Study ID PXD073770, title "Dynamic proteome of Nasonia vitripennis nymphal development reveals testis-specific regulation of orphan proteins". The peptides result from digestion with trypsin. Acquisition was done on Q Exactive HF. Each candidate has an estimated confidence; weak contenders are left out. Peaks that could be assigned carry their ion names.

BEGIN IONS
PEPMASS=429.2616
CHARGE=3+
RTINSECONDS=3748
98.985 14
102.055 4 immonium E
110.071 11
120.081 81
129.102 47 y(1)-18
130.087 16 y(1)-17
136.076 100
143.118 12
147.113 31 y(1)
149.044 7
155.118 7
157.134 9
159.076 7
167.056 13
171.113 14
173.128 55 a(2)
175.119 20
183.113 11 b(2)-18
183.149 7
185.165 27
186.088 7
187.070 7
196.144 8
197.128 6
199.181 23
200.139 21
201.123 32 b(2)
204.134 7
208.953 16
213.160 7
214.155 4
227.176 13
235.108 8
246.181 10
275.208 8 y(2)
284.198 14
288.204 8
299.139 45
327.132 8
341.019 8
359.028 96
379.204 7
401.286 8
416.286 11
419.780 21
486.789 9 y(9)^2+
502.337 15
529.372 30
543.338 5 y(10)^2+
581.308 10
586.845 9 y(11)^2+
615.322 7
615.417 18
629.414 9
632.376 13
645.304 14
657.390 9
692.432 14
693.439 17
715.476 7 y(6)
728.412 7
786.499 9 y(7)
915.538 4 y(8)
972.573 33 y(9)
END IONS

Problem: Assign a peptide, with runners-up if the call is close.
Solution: ISIGEAVELVKK
How sure: high

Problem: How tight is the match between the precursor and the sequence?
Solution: Expected m/z 429.2624; deviation -1.8 ppm.